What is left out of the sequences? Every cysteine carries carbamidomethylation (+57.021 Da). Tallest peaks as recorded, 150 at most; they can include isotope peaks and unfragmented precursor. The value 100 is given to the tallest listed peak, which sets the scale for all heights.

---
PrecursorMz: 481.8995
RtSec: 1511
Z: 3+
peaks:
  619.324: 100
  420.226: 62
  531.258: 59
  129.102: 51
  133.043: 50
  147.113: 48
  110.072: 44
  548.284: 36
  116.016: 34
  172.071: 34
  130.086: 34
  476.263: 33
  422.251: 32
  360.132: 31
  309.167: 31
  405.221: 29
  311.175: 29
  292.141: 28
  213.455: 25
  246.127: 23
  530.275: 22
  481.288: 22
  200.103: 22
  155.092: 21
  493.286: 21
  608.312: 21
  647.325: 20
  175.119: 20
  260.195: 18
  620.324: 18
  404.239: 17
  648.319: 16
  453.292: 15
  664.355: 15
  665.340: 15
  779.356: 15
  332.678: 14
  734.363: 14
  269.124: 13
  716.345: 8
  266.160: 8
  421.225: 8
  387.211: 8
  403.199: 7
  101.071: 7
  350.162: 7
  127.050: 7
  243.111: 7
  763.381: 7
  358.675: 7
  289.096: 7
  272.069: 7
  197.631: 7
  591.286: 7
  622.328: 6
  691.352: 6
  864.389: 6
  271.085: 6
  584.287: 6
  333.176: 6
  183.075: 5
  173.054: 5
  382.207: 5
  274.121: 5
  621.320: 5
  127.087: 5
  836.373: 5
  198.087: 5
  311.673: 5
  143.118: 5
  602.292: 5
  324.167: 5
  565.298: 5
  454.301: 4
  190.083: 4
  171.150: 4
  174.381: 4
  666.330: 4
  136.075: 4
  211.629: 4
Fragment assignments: 147.113 y1 +K, 260.195 y2 +L, 420.226 y3 +C, 548.284 y4 +Q, 619.324 y5 +A, 779.356 y6 +C, 836.373 y7 +G, 309.167 b2 +HK(carb), 422.251 b3 +L, 211.629 b3 2+, 493.286 b4 +A, 608.312 b5 +D, 665.340 b6 +G, 333.176 b6 2+, 129.102 y1-H2O, 130.086 y1-NH3, 403.199 y3-NH3, 530.275 y4-H2O, 531.258 y4-NH3, 602.292 y5-NH3, 292.141 b2-NH3, 404.239 b3-H2O, 405.221 b3-NH3, 476.263 b4-NH3, 591.286 b5-NH3, 647.325 b6-H2O, 648.319 b6-NH3, 324.167 b6-H2O 2+, 173.054 int DG, 200.103 int AQ, 246.127 int CL-CO, 274.121 int CL, 289.096 int QC, 360.132 int CAQ, 101.071 Q immonium, 110.072 H immonium, 133.043 C(cam) immonium, 421.225 y3 isotope, 620.324 y5 isotope
Suggested sequence: HK(carb)LADGCAQCLK (90%)
Chemical formula: C58H98N20O19S2; Error: +0.6 ppm; Cleavages seen: 10 of 11

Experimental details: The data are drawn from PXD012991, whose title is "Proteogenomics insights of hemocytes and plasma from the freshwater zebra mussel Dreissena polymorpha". The sample analysed here came from Dreissena polymorpha. Peptides were generated by digestion with trypsin. The instrument used was Q Exactive.